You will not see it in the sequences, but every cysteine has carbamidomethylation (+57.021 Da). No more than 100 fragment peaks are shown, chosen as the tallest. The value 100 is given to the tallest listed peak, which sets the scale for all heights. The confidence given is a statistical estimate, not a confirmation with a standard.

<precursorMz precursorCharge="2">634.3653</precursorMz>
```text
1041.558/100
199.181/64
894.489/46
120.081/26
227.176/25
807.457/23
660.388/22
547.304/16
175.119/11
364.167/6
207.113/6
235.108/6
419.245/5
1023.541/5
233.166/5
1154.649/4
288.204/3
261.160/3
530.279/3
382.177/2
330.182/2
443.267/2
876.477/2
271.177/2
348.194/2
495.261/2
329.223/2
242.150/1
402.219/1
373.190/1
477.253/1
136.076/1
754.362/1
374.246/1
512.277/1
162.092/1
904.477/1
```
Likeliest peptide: LIFSFIQMIR
Certainty: very high, 99%
Calculated monoisotopic mass: 1266.7159 Da; Mass error: +0.2 ppm; Matched intensity: 98%; Bonds covered: 9 of 9; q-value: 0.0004; Neutral mass: 1266.716 Da
Assignments: immonium F 120.081 | y1 175.119 | a2 199.181 | internal-FS-CO 207.113 | b2 227.176 | internal-IF-CO 233.166 | internal-FS 235.108 | internal-IQ 242.150 | internal-IF 261.160 | y2-NH3 271.177 | y2 288.204 | internal-IFS-H2O 330.182 | internal-IFS 348.194 | internal-FSF-H2O 364.167 | internal-IQM 373.190 | b3 374.246 | internal-FSF 382.177 | y3-NH3 402.219 | y3 419.245 | b4-H2O 443.267 | internal-IFSF 495.261 | y8-H2O(2+) 512.277 | y4-NH3 530.279 | y4 547.304 | y5 660.388 | y6 807.457 | y7-H2O 876.477 | y7 894.489 | y8-H2O 1023.541 | y8 1041.558 | y9 1154.649

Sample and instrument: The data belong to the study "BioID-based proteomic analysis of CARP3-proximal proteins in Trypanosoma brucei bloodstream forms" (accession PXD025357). The sample derives from Trypanosoma brucei. Experimental condition: material: cells; time: bloodstream form. Protein digestion was performed with trypsin. Instrument for these spectra: Q Exactive. Fragment m/z values are singly charged equivalents where a charge could be assigned, and as recorded otherwise.